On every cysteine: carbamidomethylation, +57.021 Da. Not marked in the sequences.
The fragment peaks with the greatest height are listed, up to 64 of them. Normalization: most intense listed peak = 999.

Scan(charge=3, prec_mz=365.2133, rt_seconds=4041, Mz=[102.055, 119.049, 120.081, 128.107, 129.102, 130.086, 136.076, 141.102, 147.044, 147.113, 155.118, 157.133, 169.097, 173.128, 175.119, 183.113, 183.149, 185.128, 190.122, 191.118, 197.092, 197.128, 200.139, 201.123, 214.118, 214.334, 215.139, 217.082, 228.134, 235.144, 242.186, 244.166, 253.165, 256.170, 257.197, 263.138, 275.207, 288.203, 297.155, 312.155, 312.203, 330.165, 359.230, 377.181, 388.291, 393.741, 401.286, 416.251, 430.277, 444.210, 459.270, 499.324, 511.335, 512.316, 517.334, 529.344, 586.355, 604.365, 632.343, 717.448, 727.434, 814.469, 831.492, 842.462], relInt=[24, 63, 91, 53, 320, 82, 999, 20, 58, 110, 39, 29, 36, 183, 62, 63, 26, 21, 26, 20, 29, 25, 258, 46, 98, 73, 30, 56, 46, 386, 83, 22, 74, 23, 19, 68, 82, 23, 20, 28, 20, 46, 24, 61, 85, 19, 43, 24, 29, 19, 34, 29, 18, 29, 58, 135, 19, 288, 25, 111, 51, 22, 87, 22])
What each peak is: imm. E 102.055; y1-H2O 129.102; y1-NH3 130.086; imm. Y 136.076; y1 147.113; internal-LS-CO 173.128; internal-LS-H2O 183.113; internal-NL-CO 200.139; internal-LS 201.123; internal-VN 214.118; internal-SE 217.082; internal-NL 228.134; a2 235.144; internal-LK 242.186; y2-H2O 257.197; b2 263.138; y2 275.207; internal-LSE-H2O 312.155; internal-LSE 330.165; y6²⁺ 359.230; b3 377.181; y3 388.291; y7²⁺ 416.251; internal-NLSE 444.210; y4-H2O 499.324; y4 517.334; y5-H2O 586.355; y5 604.365; y6 717.448; y7-NH3 814.469; y7 831.492
Top candidate: YVNLSELKK 99%
Mods: none
Chemical formula: C50H84N12O15
Theoretical neutral mass: 1092.6179 Da
Precursor error: +0.1 ppm
Explained intensity: 75%

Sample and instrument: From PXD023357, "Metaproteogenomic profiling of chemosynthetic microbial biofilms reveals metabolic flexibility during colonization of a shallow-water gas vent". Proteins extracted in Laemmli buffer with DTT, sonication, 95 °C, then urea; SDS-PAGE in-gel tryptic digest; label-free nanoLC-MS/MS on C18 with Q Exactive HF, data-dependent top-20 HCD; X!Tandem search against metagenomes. The sample: organism: microbial mat metagenome (Epsilon- and Gammaproteobacteria); material: filamentous microbial biofilm; setting: shallow-water marine gas vent, about 3 m depth; extract: total protein, Laemmli buffer and urea, in-gel trypsin digest; method: label-free nanoLC-MS/MS, C18, Q Exactive HF, data-dependent acquisition. Protease: trypsin.